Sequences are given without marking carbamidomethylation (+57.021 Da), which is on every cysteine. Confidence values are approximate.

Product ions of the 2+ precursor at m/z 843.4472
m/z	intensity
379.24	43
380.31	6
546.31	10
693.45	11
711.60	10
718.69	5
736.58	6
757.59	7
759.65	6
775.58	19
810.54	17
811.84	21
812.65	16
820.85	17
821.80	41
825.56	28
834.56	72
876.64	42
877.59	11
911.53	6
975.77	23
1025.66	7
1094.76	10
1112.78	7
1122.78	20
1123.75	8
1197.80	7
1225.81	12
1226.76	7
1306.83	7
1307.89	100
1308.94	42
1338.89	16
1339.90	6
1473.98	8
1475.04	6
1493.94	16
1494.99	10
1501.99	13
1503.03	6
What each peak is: y5 718.69, b6 693.45, b7 +Q 821.80, b11 1338.89, b12 +Y 1501.99, y7-H2O 975.77, a12 1473.98, prec-H2O 2+ 834.56, b11 isotope 1339.90
Leading candidate: R(+10.01)DGQILQFIEQYR(+10.01) - 30%

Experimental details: This one is from Staphylococcus aureus subsp. aureus str. Newman. Conditions of this sample: strain: Newman; material: cells; medium: chemically defined medium without methionine; treatment: methionine addition after methionine deprivation; dose: 10 mM methionine. Protein cleavage by trypsin. Fragment masses are of low resolution, good to about 0.5 m/z.